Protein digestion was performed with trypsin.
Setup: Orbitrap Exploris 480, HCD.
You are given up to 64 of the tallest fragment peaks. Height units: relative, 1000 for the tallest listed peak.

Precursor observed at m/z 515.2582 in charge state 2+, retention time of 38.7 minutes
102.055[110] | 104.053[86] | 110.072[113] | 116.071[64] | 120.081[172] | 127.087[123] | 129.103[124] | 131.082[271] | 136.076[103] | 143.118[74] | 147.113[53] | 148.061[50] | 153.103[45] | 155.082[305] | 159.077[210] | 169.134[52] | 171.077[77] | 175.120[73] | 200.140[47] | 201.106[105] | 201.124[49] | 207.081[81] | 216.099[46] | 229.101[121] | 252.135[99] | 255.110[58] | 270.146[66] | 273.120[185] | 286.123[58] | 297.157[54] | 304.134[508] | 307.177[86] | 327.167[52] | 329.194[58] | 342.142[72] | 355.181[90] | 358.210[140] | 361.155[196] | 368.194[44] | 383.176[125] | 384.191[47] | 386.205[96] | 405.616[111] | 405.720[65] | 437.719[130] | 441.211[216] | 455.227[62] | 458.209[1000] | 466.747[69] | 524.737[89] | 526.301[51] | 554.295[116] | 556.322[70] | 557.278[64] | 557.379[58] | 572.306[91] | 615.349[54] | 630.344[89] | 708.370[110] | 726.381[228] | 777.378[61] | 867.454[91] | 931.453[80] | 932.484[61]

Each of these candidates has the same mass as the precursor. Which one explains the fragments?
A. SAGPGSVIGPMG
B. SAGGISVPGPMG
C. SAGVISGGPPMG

Selected: B, SAGGISVPGPMG. Ion types: b and y; matched: 6 for A, 11 for B and 7 for C.

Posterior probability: 0.99
Matched peaks:
207.081 y2
304.134 y3
361.155 y4
458.209 y5
557.278 y6
159.077 b2
216.099 b3
273.120 b4
386.205 b5
572.306 b7
726.381 b9
286.123 y3-H2O
255.110 b4-H2O
368.194 b5-H2O
455.227 b6-H2O
554.295 b7-H2O
708.370 b9-H2O
131.082 a2
358.210 a5
127.087 PG-CO internal
155.082 PG internal
201.106 PM-CO internal
201.124 IS internal
229.101 PM internal
252.135 PGP internal
383.176 PGPM internal
104.053 imm(M)